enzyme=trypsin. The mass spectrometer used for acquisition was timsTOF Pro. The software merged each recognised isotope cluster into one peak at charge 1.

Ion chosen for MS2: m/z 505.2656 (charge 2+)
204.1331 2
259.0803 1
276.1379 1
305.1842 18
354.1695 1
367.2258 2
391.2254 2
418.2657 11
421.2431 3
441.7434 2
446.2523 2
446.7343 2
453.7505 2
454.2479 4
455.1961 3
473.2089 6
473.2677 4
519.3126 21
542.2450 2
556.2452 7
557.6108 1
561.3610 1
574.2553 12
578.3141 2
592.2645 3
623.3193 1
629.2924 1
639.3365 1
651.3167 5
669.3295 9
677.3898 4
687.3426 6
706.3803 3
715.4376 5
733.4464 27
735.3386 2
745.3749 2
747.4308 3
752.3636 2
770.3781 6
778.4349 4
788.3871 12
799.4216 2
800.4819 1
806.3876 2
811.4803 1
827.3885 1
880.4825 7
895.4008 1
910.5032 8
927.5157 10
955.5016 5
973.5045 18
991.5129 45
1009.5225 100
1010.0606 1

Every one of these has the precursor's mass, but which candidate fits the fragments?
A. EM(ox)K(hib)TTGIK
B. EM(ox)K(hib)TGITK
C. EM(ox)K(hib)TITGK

EM(ox)K(hib)TITGK, labeled C. For the b and y ions, the match counts are 6 for A, 6 for B and 9 for C.

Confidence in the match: good
Explained peaks:
| m/z | ion |
|---|---|
| 204.13 | y2 |
| 305.18 | y3 |
| 418.27 | y4 |
| 519.31 | y5 |
| 733.45 | y6 |
| 367.23 | y6^2+ |
| 880.48 | y7 |
| 592.26 | b4 |
| 806.39 | b6 |
| 715.44 | y6-H2O |
| 473.21 | b3-H2O |
| 574.26 | b4-H2O |
| 687.34 | b5-H2O |
| 788.39 | b6-H2O |
| 799.42 | b7-CH4SO |
| 473.27 | prec-CH4SO^2+ |
| 1009.52 | prec |